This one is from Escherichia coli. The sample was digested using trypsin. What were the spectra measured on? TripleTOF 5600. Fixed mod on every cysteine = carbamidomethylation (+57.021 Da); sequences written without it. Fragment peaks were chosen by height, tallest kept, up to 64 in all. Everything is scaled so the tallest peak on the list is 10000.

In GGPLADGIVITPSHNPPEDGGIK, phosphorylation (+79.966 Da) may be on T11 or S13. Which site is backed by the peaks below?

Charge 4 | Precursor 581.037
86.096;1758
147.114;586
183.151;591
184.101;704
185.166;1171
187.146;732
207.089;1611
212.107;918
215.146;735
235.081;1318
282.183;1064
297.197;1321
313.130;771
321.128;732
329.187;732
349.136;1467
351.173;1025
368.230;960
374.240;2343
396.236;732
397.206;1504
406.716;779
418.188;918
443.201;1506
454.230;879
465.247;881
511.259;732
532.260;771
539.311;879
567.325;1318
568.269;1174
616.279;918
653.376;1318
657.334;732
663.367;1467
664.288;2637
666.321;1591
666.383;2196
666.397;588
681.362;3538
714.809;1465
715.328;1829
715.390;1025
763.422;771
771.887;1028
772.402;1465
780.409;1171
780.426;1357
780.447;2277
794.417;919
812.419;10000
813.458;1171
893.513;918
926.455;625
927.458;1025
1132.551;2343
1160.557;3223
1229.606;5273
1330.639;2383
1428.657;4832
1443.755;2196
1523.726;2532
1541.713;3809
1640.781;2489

Judged by y12^3+ at 443.201 and y12^2+ at 664.288, the fit is to S13 and not to T11. The modification sits at S13, so the peptide is GGPLADGIVITPS(ph)HNPPEDGGIK.

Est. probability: 95%
Annotation:
ion	m/z
L/I immonium	86.096
y1	147.114
b3	212.107
internal PLA	282.183
y4	374.240
y8^2+	406.716
y12^3+	443.201
internal PLADG	454.230
b6	511.259
y10^2+	532.260
b7	568.269
y12^2+	664.288
y19^3+	666.321
b8	681.362
y13^2+	714.809
y15-H3PO4^2+	771.887
b9	780.426
y8-H2O	794.417
y8	812.419
b10	893.513
y9	926.455
y22^2+	1132.551
y12-H3PO4	1229.606
y13-H3PO4	1330.639
y14	1541.713
y15	1640.781